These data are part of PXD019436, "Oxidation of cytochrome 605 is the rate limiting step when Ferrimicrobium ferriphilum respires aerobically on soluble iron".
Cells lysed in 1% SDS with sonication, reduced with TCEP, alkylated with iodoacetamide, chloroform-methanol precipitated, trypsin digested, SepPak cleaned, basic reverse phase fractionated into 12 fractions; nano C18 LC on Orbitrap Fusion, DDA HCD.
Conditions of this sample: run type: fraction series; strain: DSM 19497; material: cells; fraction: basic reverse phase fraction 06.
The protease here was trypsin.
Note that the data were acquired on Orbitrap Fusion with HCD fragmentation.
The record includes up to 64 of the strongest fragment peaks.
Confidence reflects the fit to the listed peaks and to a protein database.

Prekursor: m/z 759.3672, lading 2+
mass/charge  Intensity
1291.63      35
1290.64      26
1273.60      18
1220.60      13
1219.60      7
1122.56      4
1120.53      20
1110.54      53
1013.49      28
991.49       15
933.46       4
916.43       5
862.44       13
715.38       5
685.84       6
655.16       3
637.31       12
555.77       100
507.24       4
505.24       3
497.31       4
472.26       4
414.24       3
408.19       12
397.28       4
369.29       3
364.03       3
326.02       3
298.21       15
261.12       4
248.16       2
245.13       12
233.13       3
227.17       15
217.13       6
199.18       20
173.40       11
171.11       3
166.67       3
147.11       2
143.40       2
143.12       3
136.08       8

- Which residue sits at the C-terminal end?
  That is arginine (R).

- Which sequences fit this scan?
  #1 FPYPPSEVEEAPR (prob. 0.99)

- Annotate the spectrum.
  136.08 (immonium Y), 217.13 (a2), 233.13 (PY-CO internal), 245.13 (b2), 261.12 (PY internal), 408.19 (b3), 472.26 (y4), 505.24 (b4), 507.24 (y9 2+), 555.77 (y10 2+), 637.31 (y11 2+), 685.84 (y12 2+), 916.43 (y8), 1013.49 (y9), 1110.54 (y10), 1273.60 (y11)
Likely co-fragmented peptide: IIAVEEGDTIEVTK, charge 2, m/z 758.91; its peaks: 147.11 (y1), 227.17 (b2), 248.16 (y2), 298.21 (b3), 397.28 (b4), 991.49 (y9), 1120.53 (y10), 1219.60 (y11), 1290.64 (y12)